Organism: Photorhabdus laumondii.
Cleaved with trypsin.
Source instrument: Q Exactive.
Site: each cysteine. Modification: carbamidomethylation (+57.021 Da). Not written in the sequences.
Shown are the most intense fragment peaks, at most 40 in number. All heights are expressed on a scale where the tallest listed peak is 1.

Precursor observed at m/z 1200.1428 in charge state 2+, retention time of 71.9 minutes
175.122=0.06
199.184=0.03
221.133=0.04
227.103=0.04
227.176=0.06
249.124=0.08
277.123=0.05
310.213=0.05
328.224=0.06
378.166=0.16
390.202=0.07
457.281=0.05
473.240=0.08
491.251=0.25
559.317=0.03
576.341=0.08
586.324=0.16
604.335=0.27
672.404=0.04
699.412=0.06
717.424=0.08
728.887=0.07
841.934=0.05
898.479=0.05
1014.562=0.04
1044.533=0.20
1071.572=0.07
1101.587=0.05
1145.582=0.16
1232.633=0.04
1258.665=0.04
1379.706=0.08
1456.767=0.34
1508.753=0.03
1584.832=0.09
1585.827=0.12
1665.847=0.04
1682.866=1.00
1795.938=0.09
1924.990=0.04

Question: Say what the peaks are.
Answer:
mz,ion
1682.87,y15
1456.77,y13
604.34,b5
491.25,int(ITFE)
1044.53,y9
378.17,int(TFE)
586.32,b5-H2O
1145.58,y10
1795.94,y16
249.12,int(TF)
576.34,a5
717.42,b6
728.89,y13^2
390.20,int(FEL)
328.22,b3
699.41,b6-H2O
227.18,b2
841.93,y15^2
898.48,y16^2
310.21,b3-H2O
277.12,int(FE)
457.28,b4-H2O
221.13,int(TF-CO)
1665.85,y15-NH3
1258.67,y11
227.10,int(PE)
1924.99,y17

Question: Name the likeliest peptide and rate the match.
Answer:
#1 LITFELPEPTITPLSSEQIDR [high, 99%]

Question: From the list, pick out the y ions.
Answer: y9, y10, y11, y13, y15, y16 and y17.

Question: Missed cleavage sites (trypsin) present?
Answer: It has none.

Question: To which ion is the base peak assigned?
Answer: The ion y15 gives the peak at m/z 1682.866; it corresponds to the last 15 residues (PEPTITPLSSEQIDR), charge 1+.